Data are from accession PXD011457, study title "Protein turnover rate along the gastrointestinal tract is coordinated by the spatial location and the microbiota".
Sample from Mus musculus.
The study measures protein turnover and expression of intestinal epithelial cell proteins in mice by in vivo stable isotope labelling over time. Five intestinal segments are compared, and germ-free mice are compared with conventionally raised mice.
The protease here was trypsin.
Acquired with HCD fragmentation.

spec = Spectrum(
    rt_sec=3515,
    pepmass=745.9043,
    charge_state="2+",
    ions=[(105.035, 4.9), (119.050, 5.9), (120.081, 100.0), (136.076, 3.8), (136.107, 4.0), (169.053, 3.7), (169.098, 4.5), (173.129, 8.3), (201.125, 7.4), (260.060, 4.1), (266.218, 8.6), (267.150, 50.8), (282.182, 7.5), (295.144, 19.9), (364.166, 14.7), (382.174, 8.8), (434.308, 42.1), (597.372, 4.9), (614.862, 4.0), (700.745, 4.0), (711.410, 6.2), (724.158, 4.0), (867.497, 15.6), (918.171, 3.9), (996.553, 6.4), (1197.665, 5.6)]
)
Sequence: FFSLEGVNYPALK[Label:13C(6)] [99%]
Modified residues: a heavy SILAC label on K13
Molecular formula: C66[13C]6H105N15O19
Calculated mass: 1489.7912 Da
Precursor error: +1.9 ppm
Explained intensity: 89%
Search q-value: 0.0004
Precursor neutral mass: 1489.794 Da
Interpreted peaks:
  120.081 imm. F
  136.076 imm. Y
  136.107 y1-NH3
  169.098 internal-PA
  173.129 internal-SL-CO
  201.125 internal-SL
  266.218 y2
  267.150 a2
  282.182 internal-PAL
  295.144 b2
  364.166 b3-H2O
  382.174 b3
  434.308 y4
  597.372 y5
  711.410 y6
  867.497 y8
  996.553 y9